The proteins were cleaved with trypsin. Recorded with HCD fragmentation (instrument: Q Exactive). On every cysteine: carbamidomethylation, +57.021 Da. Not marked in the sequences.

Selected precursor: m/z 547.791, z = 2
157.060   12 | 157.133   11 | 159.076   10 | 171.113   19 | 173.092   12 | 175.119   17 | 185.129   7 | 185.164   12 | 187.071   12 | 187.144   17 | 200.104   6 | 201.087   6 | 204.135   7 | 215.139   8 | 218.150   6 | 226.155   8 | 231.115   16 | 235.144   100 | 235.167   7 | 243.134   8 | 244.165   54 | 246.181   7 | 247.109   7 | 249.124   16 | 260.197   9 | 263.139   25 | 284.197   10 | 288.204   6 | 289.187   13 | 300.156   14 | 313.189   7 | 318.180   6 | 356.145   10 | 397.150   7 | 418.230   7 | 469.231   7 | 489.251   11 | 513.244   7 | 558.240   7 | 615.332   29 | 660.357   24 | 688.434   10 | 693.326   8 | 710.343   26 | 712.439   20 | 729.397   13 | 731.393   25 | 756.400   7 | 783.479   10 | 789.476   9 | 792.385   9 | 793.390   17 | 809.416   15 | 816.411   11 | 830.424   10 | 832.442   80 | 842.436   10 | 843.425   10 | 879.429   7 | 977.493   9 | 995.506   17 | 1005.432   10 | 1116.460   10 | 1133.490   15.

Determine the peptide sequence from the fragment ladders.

Given a precursor m/z of 547.791 and a charge of 2+, the neutral mass equals 1093.567 Da.

Reading the y ions from the C-terminus, with water plus a proton (19.018) as the start:
y2 218.150: +199.132 = possibly A + K (order not shown)
y3 289.187: +71.037 = A
y4 418.230: +129.043 = E
y6 660.357: +242.127 = possibly E + L/I, or K + N (order not shown)
y7 731.393: +71.036 = A
y8 832.442: +101.049 = T
y9 995.506: +163.064 = Y
Remaining mass between the last y ion and MH+: 99.07 = V

Partial sequence: VYTA<gap 242.127>EA<gap 199.132>.

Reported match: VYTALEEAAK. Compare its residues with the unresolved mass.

242.127 Da is LE, whose residues add up to 242.127.
199.132 Da is AK, whose residues add up to 199.132.
Its calculated mass is 1093.566 Da, and the precursor gives 1093.567.

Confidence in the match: firm
Explained peaks: 218.150 y2, 235.144 a2, 263.139 b2, 289.187 y3, 418.230 y4, 489.251 y9-H2O++, 660.357 y6, 731.393 y7, 832.442 y8, 977.493 y9-H2O, 995.506 y9